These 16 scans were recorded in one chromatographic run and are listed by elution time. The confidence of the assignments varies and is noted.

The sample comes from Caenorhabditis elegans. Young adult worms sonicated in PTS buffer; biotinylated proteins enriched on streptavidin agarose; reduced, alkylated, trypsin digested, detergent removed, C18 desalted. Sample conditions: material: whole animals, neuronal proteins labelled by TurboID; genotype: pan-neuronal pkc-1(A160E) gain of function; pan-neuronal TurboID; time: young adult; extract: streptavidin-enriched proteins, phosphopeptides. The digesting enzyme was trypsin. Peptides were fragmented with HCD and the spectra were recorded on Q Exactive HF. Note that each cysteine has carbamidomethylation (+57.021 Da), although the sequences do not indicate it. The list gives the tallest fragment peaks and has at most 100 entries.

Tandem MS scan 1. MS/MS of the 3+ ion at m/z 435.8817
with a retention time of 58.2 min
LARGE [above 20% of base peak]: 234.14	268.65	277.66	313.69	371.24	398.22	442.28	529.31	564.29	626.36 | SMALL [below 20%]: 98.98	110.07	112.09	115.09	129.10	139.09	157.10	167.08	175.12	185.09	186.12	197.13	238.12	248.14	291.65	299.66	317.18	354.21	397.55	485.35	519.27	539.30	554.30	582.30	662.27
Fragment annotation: 626.36 (y6); 313.69 (y6^2); 529.31 (y5); 398.22 (b4-H3PO4); 442.28 (y4); 371.24 (y3); 582.30 (b6-H3PO4); 662.27 (b6-H2O); 157.10 (internal PS-CO); 291.65 (b6-H3PO4^2); 175.12 (y1); 185.09 (internal PS); 186.12 (y3^2); 248.14 (b5-H3PO4^2); 354.21 (y3-NH3); 167.08 (internal PS-H2O); 112.09 (imm(R-NH3)); 197.13 (internal PV)
Interpretation: RTAS(+79.97)PSPSAPVR
How sure: 90%
Competing matches: RT(+79.97)ASPSPSAPVR (10%)
Positional isomers that this scan does not fully resolve.

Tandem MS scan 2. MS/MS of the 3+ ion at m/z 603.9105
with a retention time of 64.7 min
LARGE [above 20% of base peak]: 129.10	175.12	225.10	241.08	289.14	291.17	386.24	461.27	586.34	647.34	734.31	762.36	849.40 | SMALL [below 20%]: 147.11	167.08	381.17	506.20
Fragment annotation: 647.34 (y7); 461.27 (y5); 849.40 (y9); 129.10 (y1-H2O); 291.17 (y3); 762.36 (y8); 225.10 (b2); 734.31 (b7-H3PO4); 386.24 (y4-H2O); 147.11 (y1); 506.20 (b5-H3PO4)
Interpretation: SHPDS(+79.97)VEESDGEGLGSK
How sure: 95%
Competing matches: none found

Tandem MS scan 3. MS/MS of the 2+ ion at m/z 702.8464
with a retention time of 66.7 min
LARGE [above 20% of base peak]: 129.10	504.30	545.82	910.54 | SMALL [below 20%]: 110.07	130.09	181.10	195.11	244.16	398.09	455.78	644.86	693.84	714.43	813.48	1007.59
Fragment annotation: 504.30 (y10^2); 545.82 (y11-H3PO4^2); 910.54 (y9); 129.10 (y1-H2O); 693.84 (precursor-H2O^2); 813.48 (y8); 714.43 (y7); 1007.59 (y10); 455.78 (y9^2); 398.09 (b3); 130.09 (y1-NH3); 195.11 (internal PP)
Interpretation: EST(+79.97)PPVGRPLGSK
How sure: 80%
Competing matches: ES(+79.97)TPPVGRPLGSK (5%)
Positional isomers that this scan does not fully resolve.

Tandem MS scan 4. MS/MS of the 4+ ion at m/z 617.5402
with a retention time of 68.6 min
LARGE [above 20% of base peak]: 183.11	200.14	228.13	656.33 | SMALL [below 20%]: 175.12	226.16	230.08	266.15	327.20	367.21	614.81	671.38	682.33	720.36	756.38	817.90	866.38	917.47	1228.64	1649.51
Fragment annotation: 200.14 (a2); 228.13 (b2); 656.33 (y11-H3PO4^2); 614.81 (y10^2); 226.16 (internal PK); 1228.64 (y10); 817.90 (y13^2); 327.20 (b3)
Interpretation: NLVM(+15.99)EETPKT(+79.97)PEQEKEQNVK
How sure: 85%
Competing matches: none found

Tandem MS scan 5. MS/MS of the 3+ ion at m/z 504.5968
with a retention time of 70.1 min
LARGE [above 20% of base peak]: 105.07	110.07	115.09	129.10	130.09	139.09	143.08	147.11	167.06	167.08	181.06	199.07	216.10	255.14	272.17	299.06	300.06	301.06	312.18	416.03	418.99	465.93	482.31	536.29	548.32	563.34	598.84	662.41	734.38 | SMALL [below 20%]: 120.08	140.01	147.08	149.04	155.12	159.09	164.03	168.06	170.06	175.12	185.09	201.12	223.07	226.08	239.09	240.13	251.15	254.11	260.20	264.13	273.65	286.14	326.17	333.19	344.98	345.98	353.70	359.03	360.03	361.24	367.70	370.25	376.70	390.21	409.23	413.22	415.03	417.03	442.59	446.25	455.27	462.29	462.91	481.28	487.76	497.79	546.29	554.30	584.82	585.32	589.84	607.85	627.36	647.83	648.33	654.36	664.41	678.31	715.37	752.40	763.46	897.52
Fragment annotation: 129.10 (y1-H2O); 563.34 (y5); 115.09 (a2); 662.41 (y6); 147.11 (y1); 130.09 (y1-NH3); 143.08 (b2); 361.24 (y3); 554.30 (b6-H3PO4); 763.46 (y7); 462.29 (y4); 752.40 (b8-H3PO4); 260.20 (y2); 370.25 (b4); 326.17 (b7-H3PO4^2); 376.70 (b8-H3PO4^2)
Interpretation: AAKVDS(+79.97)PTVTTTLK
How sure: 99%
Competing matches: none found

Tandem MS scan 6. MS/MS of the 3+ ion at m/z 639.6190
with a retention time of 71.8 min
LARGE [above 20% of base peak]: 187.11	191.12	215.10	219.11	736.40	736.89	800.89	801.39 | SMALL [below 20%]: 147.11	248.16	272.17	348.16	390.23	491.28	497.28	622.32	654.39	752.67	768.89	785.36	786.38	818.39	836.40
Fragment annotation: 191.12 (a2); 219.11 (b2); 187.11 (y4-NH3^2); 801.39 (y15-H3PO4^2 M+1); 800.89 (y15-H3PO4^2); 836.40 (y16-H3PO4^2); 147.11 (y1); 785.36 (y14^2); 348.16 (b3); 248.16 (y2); 390.23 (y4); 491.28 (y5)
Interpretation: FAEVERPAS(+79.97)PM(+15.99)DTAATK
How sure: 90%
Competing matches: none found

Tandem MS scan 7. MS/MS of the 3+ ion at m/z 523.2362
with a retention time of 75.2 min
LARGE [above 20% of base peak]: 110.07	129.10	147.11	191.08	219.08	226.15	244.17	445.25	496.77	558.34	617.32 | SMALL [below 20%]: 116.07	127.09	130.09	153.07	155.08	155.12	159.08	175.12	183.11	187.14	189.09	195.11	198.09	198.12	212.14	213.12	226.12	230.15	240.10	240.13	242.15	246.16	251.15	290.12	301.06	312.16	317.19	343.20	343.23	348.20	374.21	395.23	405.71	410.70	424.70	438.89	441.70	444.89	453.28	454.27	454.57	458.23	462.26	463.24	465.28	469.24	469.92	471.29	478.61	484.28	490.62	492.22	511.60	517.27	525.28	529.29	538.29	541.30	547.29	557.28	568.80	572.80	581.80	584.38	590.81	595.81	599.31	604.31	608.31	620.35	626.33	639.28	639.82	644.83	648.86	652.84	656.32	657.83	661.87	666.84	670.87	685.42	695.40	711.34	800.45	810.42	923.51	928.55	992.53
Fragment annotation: 445.25 (y5); 191.08 (a2); 219.08 (b2); 496.77 (y10-H3PO4^2); 558.34 (y6); 110.07 (imm(H)); 374.21 (y4); 810.42 (y8); 348.20 (y7^2); 695.40 (y7); 226.12 (b3-CH4SO); 155.08 (b2-CH4SO); 175.12 (y1); 290.12 (b3); 590.81 (y12-H3PO4^2); 242.15 (internal LAG); 547.29 (y11-H3PO4^2); 462.26 (y9^2); 626.33 (y13-H3PO4^2); 923.51 (y9); 405.71 (y8^2); 992.53 (y10-H3PO4); 317.19 (y3); 246.16 (y2)
Interpretation: M(+15.99)AASTS(+79.97)IDHLAGAAR
How sure: 95%
Competing matches: none found

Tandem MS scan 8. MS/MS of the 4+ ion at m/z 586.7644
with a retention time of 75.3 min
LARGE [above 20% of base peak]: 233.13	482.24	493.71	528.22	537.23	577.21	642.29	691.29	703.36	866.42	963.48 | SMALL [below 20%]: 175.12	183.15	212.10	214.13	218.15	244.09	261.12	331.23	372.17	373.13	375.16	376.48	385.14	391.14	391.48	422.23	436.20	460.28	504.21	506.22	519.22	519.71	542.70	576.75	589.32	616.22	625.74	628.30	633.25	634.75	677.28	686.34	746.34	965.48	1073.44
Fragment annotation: 577.21 (b10-H2O^2); 963.48 (y8); 537.23 (b10-H3PO4^2); 482.24 (y8^2); 703.36 (y6); 866.42 (y7); 642.29 (b12-H3PO4^2); 233.13 (internal PY-CO); 691.29 (b12^2); 493.71 (b9-H3PO4^2); 542.70 (b9^2); 218.15 (y2); 633.25 (internal PYNEE); 628.30 (b6-H3PO4); 373.13 (internal NEE); 375.16 (internal PYN); 331.23 (y3); 460.28 (y4); 634.75 (b11^2); 244.09 (internal DQ); 261.12 (internal PY); 589.32 (y5); 625.74 (b11-H2O^2); 436.20 (b8-H3PO4^2); 372.17 (b7-H3PO4^2); 504.21 (internal PYNE); 422.23 (b4); 1073.44 (b10-H3PO4); 686.34 (y6-NH3); 391.14 (b10^3); 214.13 (b2)
Interpretation: GRAHS(+79.97)HDQDSPLPYNEEIAK
How sure: 99%
Competing matches: none found

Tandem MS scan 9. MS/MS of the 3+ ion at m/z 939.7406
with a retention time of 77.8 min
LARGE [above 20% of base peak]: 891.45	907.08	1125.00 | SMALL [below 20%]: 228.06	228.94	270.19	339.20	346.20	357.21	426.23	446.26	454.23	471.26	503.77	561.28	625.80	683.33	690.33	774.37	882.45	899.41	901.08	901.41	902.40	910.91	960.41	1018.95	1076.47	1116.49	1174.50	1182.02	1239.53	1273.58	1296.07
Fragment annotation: 907.08 (precursor-H3PO4^3); 1125.00 (y21-H3PO4^2); 357.21 (b3); 446.26 (y8^2); 910.91 (y17-H3PO4^2); 1018.95 (y19-H3PO4^2); 1239.53 (y23-H3PO4^2); 454.23 (b4-NH3); 1182.02 (y22-H3PO4^2); 1296.07 (y24-H3PO4^2); 471.26 (b4); 899.41 (b8); 561.28 (y10^2); 503.77 (y9^2); 774.37 (y14-H3PO4^2); 683.33 (b6); 1076.47 (y20-H3PO4^2); 690.33 (y12^2); 346.20 (y6^2); 625.80 (y11^2); 339.20 (b3-H2O)
Interpretation: KLDNPDTDSGEVS(+79.97)EEDDSLASTTRR
How sure: 85%
Competing matches: KLDNPDTDS(+79.97)GEVSEEDDSLASTTRR (15%)
Positional isomers that this scan does not fully resolve.

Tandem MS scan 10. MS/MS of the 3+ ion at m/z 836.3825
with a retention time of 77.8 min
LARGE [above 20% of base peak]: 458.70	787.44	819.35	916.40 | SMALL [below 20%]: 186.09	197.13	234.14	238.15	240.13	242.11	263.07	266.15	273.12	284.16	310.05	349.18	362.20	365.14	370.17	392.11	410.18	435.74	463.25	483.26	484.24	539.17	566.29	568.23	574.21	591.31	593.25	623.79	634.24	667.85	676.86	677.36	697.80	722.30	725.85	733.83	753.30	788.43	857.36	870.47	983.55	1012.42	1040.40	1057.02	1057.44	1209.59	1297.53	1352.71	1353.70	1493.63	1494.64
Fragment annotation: 787.44 (y7); 676.86 (y14-H3PO4^2); 870.47 (y8-H3PO4); 725.85 (y14^2); 1057.44 (b11); 463.25 (y4); 234.14 (y2); 484.24 (internal PVSAE); 186.09 (b2); 591.31 (y5); 574.21 (b6); 1352.71 (y14-H3PO4); 983.55 (y9-H3PO4); 753.30 (b8-NH3); 435.74 (y8-H3PO4^2); 1209.59 (y11); 857.36 (b9); 362.20 (y3); 370.17 (internal PGSGA); 266.15 (internal PVS-H2O); 483.26 (internal PGSGAI); 242.11 (internal PGS); 284.16 (internal PVS); 273.12 (b3)
Interpretation: ANSGEDPVSAEPGSGAIT(+79.97)PVQTQSK
How sure: 99%
Competing matches: none found

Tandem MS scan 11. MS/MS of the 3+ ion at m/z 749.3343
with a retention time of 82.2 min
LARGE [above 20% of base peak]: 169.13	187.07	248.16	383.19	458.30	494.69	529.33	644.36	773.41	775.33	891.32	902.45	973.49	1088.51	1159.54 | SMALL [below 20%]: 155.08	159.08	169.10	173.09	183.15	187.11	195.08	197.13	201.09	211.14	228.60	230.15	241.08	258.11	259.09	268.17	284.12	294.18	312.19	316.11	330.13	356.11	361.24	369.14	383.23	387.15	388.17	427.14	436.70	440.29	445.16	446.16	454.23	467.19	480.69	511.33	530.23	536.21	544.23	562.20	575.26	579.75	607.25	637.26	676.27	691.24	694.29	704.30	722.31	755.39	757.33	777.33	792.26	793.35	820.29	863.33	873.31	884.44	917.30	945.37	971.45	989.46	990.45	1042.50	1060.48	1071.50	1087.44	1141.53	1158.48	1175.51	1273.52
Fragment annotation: 458.30 (y4); 891.32 (b8); 773.41 (y7); 529.33 (y5); 902.45 (y8); 644.36 (y6); 1088.51 (y10); 248.16 (y2); 494.69 (b9^2); 1159.54 (y11); 383.19 (internal PVAD); 169.13 (internal PV-CO); 973.49 (y9); 187.07 (internal AD); 793.35 (b8-H3PO4); 159.08 (internal AD-CO); 1087.44 (b10); 201.09 (internal EA); 312.19 (internal PLT); 445.16 (internal DAEE); 820.29 (b7); 884.44 (y8-H2O); 197.13 (internal PV); 268.17 (internal APV); 755.39 (y7-H2O); 258.11 (internal ADA); 637.26 (b12^2); 446.16 (b8^2); 1158.48 (b11); 544.23 (b10^2); 316.11 (internal DAE); 187.11 (b2); 989.46 (b10-H3PO4); 241.08 (internal EE-H2O); 330.13 (internal EEA); 440.29 (y4-H2O); 173.09 (internal EA-CO); 454.23 (internal PVADA); 230.15 (y2-H2O); 361.24 (y3); 722.31 (b7-H3PO4); 169.10 (b2-H2O); 211.14 (internal PL); 1273.52 (b12); 873.31 (b8-H2O); 1141.53 (y11-H2O); 691.24 (b6); 467.19 (internal AHEE); 511.33 (y5-H2O); 183.15 (internal PL-CO); 863.33 (a8); 294.18 (internal PLT-H2O); 387.15 (internal ADAE); 562.20 (b5); 259.09 (internal EE); 284.12 (internal DAP)
Interpretation: VSS(+79.97)AHEEAPVADAEEDAPLTK
How sure: 80%
Competing matches: VS(+79.97)SAHEEAPVADAEEDAPLTK (15%)
Positional isomers that this scan does not fully resolve.

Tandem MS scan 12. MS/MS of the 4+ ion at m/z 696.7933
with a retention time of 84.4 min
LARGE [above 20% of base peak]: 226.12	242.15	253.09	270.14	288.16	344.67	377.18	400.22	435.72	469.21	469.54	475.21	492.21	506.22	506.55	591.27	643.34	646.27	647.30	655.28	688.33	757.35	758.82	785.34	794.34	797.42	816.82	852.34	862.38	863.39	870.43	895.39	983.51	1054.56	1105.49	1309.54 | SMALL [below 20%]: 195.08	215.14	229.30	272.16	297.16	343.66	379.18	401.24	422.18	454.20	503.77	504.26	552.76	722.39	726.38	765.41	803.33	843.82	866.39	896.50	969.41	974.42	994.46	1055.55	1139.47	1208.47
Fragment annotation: 870.43 (y8-H3PO4); 688.33 (y6); 655.28 (b11-H3PO4^2); 435.72 (y8-H3PO4^2); 492.21 (y4); 1054.56 (y10-H3PO4); 816.82 (b13^2); 983.51 (y9-H3PO4); 757.35 (y7-H3PO4); 226.12 (internal PQ); 377.18 (y3); 344.67 (y6^2); 852.34 (b14^2); 253.09 (b2); 591.27 (y5); 1309.54 (b11-H3PO4); 379.18 (y7-H3PO4^2); 297.16 (internal PQA); 843.82 (b14-NH3^2); 803.33 (b20^3); 1139.47 (b9)
Interpretation: DHDQERQETST(+79.97)PQAILS(+79.97)PVDSDR
How sure: 55%
Competing matches: DHDQERQETS(+79.97)TPQAILS(+79.97)PVDSDR (30%); DHDQERQET(+79.97)STPQAILS(+79.97)PVDSDR (15%)
Positional isomers that this scan does not fully resolve.

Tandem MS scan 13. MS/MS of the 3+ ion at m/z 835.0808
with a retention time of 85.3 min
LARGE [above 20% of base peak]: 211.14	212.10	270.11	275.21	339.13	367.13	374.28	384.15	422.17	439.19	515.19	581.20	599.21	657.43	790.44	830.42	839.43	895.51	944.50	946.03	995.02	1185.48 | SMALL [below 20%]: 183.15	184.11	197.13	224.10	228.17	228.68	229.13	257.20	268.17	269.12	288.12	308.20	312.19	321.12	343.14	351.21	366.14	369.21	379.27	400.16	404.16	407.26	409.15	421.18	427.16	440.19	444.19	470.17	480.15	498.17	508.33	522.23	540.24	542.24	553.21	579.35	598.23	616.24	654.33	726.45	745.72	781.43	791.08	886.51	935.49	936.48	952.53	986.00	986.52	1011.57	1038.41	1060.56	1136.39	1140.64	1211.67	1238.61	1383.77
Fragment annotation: 944.50 (y19^2); 895.51 (y19-H3PO4^2); 657.43 (y6); 839.43 (y17^2); 790.44 (y17-H3PO4^2); 212.10 (internal PN); 946.03 (y20-H3PO4^2); 995.02 (y20^2); 515.19 (b5); 599.21 (b6-NH3); 270.11 (b3); 384.15 (b4); 275.21 (y2); 374.28 (y3); 367.13 (b4-NH3); 211.14 (internal PL); 830.42 (y17-H2O^2); 598.23 (b6-H2O); 343.14 (internal PNM); 183.15 (internal PL-CO); 407.26 (internal PLPV); 268.17 (internal PVA); 726.45 (y7-H3PO4); 498.17 (b5-NH3); 1238.61 (y12); 366.14 (b4-H2O); 1140.64 (y12-H3PO4); 1011.57 (y21-H3PO4^2); 400.16 (internal GPNM); 616.24 (b6); 269.12 (internal GPN); 986.52 (y20-NH3^2); 952.53 (y8); 312.19 (internal TPL); 228.17 (internal VK); 1211.67 (y13-H3PO4); 1060.56 (y21^2); 1383.77 (y15-H3PO4); 197.13 (internal PV); 369.21 (internal PVAT); 579.35 (internal PLPVAT); 935.49 (y8-NH3); 986.00 (y20-H2O^2); 308.20 (internal PLP); 184.11 (internal PN-CO); 654.33 (internal PNMTPL); 444.19 (internal PNMT); 257.20 (y2-H2O)
Interpretation: DGPNMTPLPVATAGGGDKS(+79.97)PSVVKK
How sure: 98%
Competing matches: none found

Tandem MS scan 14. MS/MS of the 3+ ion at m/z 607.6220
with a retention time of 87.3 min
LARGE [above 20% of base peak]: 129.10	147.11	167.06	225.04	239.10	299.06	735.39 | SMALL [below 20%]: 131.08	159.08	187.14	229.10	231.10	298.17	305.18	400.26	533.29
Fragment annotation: 129.10 (y1-H2O); 735.39 (y7); 147.11 (y1); 305.18 (y3); 159.08 (b2); 533.29 (y5); 131.08 (a2)
Interpretation: SAS(+79.97)TVTSSATITTLDSAK
How sure: 20%
Competing matches: SASTVTSS(+79.97)ATITTLDSAK (15%); SASTVTS(+79.97)SATITTLDSAK (15%); SASTVT(+79.97)SSATITTLDSAK (10%)
Positional isomers that this scan does not fully resolve.

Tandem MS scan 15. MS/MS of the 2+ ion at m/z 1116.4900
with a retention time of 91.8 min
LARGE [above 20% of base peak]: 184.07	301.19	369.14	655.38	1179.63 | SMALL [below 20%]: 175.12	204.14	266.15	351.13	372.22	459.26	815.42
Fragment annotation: 301.19 (y3); 655.38 (y7); 1179.63 (y12); 815.42 (y8); 372.22 (y4); 204.14 (y2); 266.15 (internal PPA); 459.26 (y5)
Interpretation: FFSDSQSSS(+79.97)PPAVCPVSAPGK
How sure: 50%
Competing matches: FFSDSQSS(+79.97)SPPAVCPVSAPGK (15%); FFSDSQS(+79.97)SSPPAVCPVSAPGK (10%); FFSDS(+79.97)QSSSPPAVCPVSAPGK (5%)
Positional isomers that this scan does not fully resolve.

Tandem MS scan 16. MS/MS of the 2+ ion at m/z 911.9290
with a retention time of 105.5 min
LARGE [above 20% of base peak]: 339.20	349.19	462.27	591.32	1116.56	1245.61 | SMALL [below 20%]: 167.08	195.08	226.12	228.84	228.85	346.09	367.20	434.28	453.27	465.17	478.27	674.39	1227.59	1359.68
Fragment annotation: 1116.56 (y10); 1245.61 (y11); 465.17 (b4); 674.39 (y6); 367.20 (b4-H3PO4); 1227.59 (y11-H2O); 478.27 (y4)
Interpretation: SS(+79.97)PLLEPSEEPVMLSK
How sure: 70%
Competing matches: S(+79.97)SPLLEPSEEPVMLSK (20%)
Positional isomers that this scan does not fully resolve.